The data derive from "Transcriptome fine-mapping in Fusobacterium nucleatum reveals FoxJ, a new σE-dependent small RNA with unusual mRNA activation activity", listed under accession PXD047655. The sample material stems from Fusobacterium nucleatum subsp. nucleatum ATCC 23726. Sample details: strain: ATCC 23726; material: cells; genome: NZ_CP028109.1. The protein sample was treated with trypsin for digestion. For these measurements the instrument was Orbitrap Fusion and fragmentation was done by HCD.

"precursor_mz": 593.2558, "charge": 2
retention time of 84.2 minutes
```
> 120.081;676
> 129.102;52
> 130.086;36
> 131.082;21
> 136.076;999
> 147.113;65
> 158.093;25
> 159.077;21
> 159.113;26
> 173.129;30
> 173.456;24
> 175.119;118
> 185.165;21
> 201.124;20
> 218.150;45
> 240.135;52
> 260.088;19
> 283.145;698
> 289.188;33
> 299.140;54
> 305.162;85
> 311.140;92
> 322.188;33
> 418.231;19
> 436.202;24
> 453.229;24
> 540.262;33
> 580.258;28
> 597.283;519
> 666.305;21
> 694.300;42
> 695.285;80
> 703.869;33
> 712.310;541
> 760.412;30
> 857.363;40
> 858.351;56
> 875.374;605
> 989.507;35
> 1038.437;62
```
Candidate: FYYN[+0.9840]GSMFR
P(correct): 0.99
Formula: C56H72N12O15S | Protein: Histidine--tRNA ligase (hisS, Q8RGJ5) | Position in protein: 105-113 | Neutral mass: 1184.497 Da | Order taken from the database: none
Assigned peaks: 175.119 -> y(1), 322.188 -> y(2), 453.229 -> y(3), 540.262 -> y(4), 597.283 -> y(5), 712.310 -> y(6), 875.374 -> y(7), 1038.437 -> y(8), 311.140 -> b(2), 158.093 -> y(1)-NH3, 305.162 -> y(2)-NH3, 436.202 -> y(3)-NH3, 580.258 -> y(5)-NH3, 694.300 -> y(6)-H2O, 695.285 -> y(6)-NH3, 857.363 -> y(7)-H2O, 858.351 -> y(7)-NH3, 283.145 -> a(2), 260.088 -> int N[+0.9840]GS, 120.081 -> F immonium, 136.076 -> Y immonium